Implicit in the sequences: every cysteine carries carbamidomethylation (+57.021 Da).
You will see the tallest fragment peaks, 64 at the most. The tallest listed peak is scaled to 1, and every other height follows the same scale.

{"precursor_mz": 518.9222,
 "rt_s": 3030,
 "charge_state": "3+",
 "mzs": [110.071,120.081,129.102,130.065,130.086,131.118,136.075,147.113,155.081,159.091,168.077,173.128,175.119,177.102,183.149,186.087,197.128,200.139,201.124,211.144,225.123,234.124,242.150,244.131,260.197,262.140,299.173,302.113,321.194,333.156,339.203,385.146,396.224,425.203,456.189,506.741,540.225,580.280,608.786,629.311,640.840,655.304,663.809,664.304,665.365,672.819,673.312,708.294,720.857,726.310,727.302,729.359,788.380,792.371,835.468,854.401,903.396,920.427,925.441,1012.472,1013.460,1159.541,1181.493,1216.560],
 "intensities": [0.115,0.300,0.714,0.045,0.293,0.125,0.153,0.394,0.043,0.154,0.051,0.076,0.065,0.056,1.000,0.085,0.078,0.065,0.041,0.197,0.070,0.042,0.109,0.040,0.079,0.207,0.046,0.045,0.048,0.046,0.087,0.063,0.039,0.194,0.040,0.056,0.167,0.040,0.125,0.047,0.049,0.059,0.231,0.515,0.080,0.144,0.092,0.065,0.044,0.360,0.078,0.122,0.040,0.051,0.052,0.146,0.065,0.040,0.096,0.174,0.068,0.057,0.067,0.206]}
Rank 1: PIQGFSAKWDYDK, probability 0.99
Modifications: none
Chemical formula: C73H103N17O21
Calculated monoisotopic mass: 1553.7514 Da
Explained intensity: 79%
Neutral mass: 1553.745 Da
Specificity: one end was not made by the enzyme
Residues the ladder does not order: none
Ion assignments:
120.081,imm(F)
129.102,y1-H2O
130.086,y1-NH3
136.075,imm(Y)
147.113,y1
159.091,imm(W)
183.149,a2
186.087,QG internal
200.139,AK internal
211.144,b2
242.150,IQ internal
244.131,y2-H2O
262.140,y2
299.173,IQG internal
302.113,WD internal
321.194,b3-H2O
333.156,QGF internal
339.203,b3
396.224,b4
425.203,y3
506.741,y8²⁺
540.225,y4
580.280,y9²⁺
608.786,y10²⁺
663.809,y11-H2O²⁺
664.304,y11-NH3²⁺
672.819,y11²⁺
708.294,y5-H2O
726.310,y5
729.359,y12²⁺
854.401,y6
925.441,y7
1012.472,y8
1159.541,y9
1216.560,y10

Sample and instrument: The study covers Homo sapiens and Mus musculus. Conditions of this sample: strain: C57BL/6; material: cerebellum; genotype: wild type; extract: whole tissue lysate (8 M urea); method: Orbitrap Exploris 480. Cleavage enzyme: trypsin. Fragmentation technique: HCD.